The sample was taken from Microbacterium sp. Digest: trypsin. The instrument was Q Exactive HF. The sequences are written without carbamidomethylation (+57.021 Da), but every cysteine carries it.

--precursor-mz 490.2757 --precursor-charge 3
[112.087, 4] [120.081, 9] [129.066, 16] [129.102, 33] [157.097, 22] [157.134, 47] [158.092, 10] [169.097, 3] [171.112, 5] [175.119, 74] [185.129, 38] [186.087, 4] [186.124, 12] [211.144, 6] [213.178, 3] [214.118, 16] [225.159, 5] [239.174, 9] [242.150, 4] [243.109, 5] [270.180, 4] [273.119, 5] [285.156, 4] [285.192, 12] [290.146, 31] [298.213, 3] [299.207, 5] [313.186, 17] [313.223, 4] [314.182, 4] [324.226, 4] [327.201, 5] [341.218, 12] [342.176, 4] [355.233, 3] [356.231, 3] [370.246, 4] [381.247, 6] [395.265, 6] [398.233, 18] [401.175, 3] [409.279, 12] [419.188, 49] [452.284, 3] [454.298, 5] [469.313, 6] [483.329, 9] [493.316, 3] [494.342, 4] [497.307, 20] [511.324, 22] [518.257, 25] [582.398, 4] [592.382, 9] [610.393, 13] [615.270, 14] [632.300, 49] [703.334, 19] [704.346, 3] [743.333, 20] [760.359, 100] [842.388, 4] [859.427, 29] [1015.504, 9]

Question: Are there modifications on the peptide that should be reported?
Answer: Negative.

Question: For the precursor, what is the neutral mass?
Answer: It comes to 1467.805 Da, via (m/z − 1.00728) × 3.

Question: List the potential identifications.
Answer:
1. LAIGVGVVGANVEDR [almost certain]

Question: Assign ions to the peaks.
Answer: 175.119 = y1, 290.146 = y2, 419.188 = y3, 518.257 = y4, 632.300 = y5, 703.334 = y6, 760.359 = y7, 859.427 = y8, 185.129 = b2, 298.213 = b3, 355.233 = b4, 454.298 = b5, 511.324 = b6, 610.393 = b7, 158.092 = y1-NH3, 273.119 = y2-NH3, 401.175 = y3-H2O, 615.270 = y5-NH3, 743.333 = y7-NH3, 493.316 = b6-H2O, 592.382 = b7-H2O, 157.134 = a2, 483.329 = a6, 582.398 = a7, 129.066 = int(GA), 129.102 = int(GV-CO), 157.097 = int(GV), 171.112 = int(IG), 186.087 = int(AN), 186.124 = int(NV-CO), 214.118 = int(NV), 242.150 = int(AIG), 243.109 = int(GAN), 270.180 = int(IGV), 285.156 = int(ANV), 313.186 = int(GVGV), 327.201 = int(IGVG), 341.218 = int(AIGV), 342.176 = int(VGAN), 112.087 = imm R-NH3